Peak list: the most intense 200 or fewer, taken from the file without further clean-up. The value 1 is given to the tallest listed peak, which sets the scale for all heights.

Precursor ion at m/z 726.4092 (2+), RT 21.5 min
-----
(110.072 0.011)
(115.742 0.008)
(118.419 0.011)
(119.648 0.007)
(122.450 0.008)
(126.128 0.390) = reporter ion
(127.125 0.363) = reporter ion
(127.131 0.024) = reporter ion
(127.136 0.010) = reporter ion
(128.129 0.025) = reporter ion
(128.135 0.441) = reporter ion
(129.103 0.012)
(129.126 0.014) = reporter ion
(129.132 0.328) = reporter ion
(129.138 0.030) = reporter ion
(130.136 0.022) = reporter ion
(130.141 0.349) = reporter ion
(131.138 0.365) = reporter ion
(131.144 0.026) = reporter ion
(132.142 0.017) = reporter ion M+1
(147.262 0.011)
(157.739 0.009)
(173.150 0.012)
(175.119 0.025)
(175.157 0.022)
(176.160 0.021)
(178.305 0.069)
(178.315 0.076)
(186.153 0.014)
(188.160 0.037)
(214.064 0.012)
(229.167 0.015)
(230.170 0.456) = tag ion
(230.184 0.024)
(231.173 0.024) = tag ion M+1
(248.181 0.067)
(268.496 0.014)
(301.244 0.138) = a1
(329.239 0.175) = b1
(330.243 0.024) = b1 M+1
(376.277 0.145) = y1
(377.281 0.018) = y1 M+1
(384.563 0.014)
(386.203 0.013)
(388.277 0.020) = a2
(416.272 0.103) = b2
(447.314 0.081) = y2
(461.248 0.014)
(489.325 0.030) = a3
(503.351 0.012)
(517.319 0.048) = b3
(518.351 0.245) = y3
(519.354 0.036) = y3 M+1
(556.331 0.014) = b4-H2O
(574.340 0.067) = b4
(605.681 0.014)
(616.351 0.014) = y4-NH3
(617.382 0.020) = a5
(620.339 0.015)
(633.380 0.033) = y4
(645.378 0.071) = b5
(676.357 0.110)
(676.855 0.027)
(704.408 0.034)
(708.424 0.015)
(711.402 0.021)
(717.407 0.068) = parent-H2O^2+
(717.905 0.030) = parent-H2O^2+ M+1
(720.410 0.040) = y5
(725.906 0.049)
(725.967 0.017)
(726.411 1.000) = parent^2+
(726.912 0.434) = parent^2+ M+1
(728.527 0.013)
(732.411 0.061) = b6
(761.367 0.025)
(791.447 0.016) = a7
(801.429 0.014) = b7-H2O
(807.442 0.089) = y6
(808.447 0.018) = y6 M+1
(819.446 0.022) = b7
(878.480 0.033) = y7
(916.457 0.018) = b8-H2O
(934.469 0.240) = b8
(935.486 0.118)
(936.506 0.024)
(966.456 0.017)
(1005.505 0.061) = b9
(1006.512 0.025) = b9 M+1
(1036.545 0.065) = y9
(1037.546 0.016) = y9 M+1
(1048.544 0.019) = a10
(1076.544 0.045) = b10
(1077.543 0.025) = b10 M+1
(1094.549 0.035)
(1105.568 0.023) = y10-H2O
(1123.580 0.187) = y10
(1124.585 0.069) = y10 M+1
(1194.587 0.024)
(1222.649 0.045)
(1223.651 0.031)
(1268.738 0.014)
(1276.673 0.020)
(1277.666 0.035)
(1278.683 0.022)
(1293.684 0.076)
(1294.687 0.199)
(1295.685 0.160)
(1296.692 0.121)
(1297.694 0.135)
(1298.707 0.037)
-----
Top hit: (tmt)-VSTGASSN(deam)AAK(tmt)
ID confidence: secure
PTMs: a TMT 6/10/11-plex tag on the N-terminus, deamidation on N8 and a TMT 6/10/11-plex tag on K11 | Molecular formula: C55[13C]8H108N14[15N]2O22 | Matched intensity: 77% | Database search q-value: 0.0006 | Observed mass: 1450.804 Da | Residues the ladder does not order: none

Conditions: The specimen is from Arabidopsis thaliana. For digestion, trypsin was used. For these measurements the instrument was Orbitrap Fusion Lumos and fragmentation was done by HCD.